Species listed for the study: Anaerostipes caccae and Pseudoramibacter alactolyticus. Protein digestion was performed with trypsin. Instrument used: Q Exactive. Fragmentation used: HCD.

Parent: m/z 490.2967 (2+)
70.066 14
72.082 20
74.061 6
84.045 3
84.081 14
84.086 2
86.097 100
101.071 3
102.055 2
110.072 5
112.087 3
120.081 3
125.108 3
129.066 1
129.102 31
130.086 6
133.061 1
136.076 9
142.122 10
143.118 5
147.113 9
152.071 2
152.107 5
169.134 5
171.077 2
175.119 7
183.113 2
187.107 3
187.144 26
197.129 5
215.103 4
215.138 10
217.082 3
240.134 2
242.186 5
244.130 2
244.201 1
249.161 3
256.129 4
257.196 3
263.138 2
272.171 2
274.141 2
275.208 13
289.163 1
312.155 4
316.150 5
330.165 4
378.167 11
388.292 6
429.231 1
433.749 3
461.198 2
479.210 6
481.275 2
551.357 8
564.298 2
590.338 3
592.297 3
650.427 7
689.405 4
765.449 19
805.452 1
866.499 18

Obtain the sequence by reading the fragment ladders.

The neutral mass is 978.579 Da for the 2+ precursor at m/z 490.2967.

y ladder, read from the C-terminal end, beginning with water plus a proton (19.018):
y1 147.113: +128.095 = K
y2 275.208: +128.095 = K
y3 388.292: +113.084 = L/I
y4 551.357: +163.065 = Y
y5 650.427: +99.070 = V
y6 765.449: +115.022 = D
y7 866.499: +101.050 = T
Whole peptide (MH+) minus the last y ion: 113.09 = L/I

The b-ion series, read from the N-terminus, with a start of 1.007 (one proton):
b2 215.138: +214.131 = a gap that may be L/I + T (this step gives no order)
b3 330.165: +115.027 = D
b4 429.231: +99.066 = V
b5 592.297: +163.066 = Y
From the last b ion up to MH+ less water: 369.28 = residues left unassigned

The assignment is LTDVYIKK, and calculation gives its mass as 978.575 Da. Note that the steps do not separate L from I.

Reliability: 0.99
Peak annotations: 86.097 [imm L/I] | 129.102 [y1-H2O] | 187.144 [a2] | 72.082 [imm V] | 765.449 [y6] | 866.499 [y7] | 84.081 [imm K-NH3] | 275.208 [y2] | 378.167 [int. DVY] | 215.138 [b2] | 147.113 [y1] | 136.076 [imm Y] | 551.357 [y4] | 650.427 [y5] | 388.292 [y3] | 130.086 [y1-NH3] | 479.210 [int. TDVY] | 74.061 [imm T] | 197.129 [b2-H2O] | 242.186 [int. IK] | 316.150 [int. TDV] | 312.155 [b3-H2O] | 330.165 [b3] | 215.103 [int. DV] | 257.196 [y2-H2O] | 187.107 [int. DV-CO] | 433.749 [y7++] | 217.082 [int. TD] | 592.297 [b5] | 263.138 [int. VY] | 429.231 [b4]